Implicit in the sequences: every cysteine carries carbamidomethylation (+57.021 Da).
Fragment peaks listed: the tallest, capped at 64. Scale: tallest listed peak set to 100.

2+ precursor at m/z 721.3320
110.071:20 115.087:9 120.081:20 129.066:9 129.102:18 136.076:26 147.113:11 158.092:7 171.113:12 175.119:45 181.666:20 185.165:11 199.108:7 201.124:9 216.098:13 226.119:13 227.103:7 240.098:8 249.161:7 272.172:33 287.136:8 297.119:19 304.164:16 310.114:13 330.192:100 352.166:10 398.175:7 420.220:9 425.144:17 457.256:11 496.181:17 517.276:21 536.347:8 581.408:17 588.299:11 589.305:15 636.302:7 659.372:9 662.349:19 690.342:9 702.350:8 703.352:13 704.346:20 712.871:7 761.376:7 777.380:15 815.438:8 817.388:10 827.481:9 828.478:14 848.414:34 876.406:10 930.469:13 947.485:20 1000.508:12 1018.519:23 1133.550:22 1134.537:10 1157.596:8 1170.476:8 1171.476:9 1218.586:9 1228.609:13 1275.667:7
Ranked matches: {"[-17.0265]-QQGMSWNTIEHK": 0.90}
Bond coverage: 3 of 11; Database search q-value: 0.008; Source protein: Probable O-methyltransferase Rv1703c (Rv1703c, L0TAD5); Organism: Mycobacterium tuberculosis; Precursor neutral mass: 1440.649 Da
Annotated peaks:
110.071 20 imm(H)
115.087 9 none
120.081 20 none
129.066 9 none
129.102 18 y1-H2O
136.076 26 none
147.113 11 y1
158.092 7 none
171.113 12 none
175.119 45 none
181.666 20 none
185.165 11 none
199.108 7 none
201.124 9 none
216.098 13 none
226.119 13 none
227.103 7 none
240.098 8 b2
249.161 7 none
272.172 33 none
287.136 8 none
297.119 19 b3
304.164 16 none
310.114 13 none
330.192 100 none
352.166 10 none
398.175 7 none
420.220 9 none
425.144 17 none
457.256 11 none
496.181 17 none
517.276 21 none
536.347 8 none
581.408 17 none
588.299 11 none
589.305 15 none
636.302 7 none
659.372 9 none
662.349 19 none
690.342 9 none
702.350 8 none
703.352 13 none
704.346 20 none
712.871 7 none
761.376 7 none
777.380 15 none
815.438 8 none
817.388 10 none
827.481 9 none
828.478 14 none
848.414 34 none
876.406 10 none
930.469 13 none
947.485 20 none
1000.508 12 none
1018.519 23 none
1133.550 22 none
1134.537 10 none
1157.596 8 none
1170.476 8 none
1171.476 9 none
1218.586 9 none
1228.609 13 none
1275.667 7 none

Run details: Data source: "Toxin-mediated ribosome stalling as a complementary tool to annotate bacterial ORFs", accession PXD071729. Sample organism: Mycobacterium tuberculosis H37Rv. Digestion: trypsin. The mass spectrometer used for acquisition was Orbitrap Eclipse.